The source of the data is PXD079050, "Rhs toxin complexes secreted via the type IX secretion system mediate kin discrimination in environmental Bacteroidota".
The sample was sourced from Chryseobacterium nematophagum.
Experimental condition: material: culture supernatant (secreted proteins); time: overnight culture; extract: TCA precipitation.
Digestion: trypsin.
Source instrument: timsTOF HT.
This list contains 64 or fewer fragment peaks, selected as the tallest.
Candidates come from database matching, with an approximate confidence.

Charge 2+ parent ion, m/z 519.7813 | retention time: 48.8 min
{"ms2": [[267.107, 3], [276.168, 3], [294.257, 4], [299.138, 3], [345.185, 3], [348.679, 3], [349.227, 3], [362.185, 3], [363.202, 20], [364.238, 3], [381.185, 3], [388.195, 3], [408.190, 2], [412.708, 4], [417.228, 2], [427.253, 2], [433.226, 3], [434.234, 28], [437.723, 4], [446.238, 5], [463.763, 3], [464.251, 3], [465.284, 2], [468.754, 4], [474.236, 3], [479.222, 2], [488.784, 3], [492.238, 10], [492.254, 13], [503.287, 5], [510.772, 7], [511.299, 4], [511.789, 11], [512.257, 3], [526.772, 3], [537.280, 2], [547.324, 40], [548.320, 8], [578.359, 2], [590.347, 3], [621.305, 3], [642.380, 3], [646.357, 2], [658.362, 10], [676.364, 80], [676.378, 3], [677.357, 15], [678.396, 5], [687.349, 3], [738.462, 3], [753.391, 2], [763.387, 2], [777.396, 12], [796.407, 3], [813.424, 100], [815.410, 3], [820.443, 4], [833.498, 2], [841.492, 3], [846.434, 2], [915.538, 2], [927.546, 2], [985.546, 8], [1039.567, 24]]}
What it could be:
  KFSAITDEK	55%
Precursor neutral mass: 1037.548 Da
Peak annotations:
y4 492.238
y6 676.364
b2 276.168
b3 363.202
b4 434.234
b5 547.324
b7 763.387
b8-18^2 437.723
p-18^2 510.772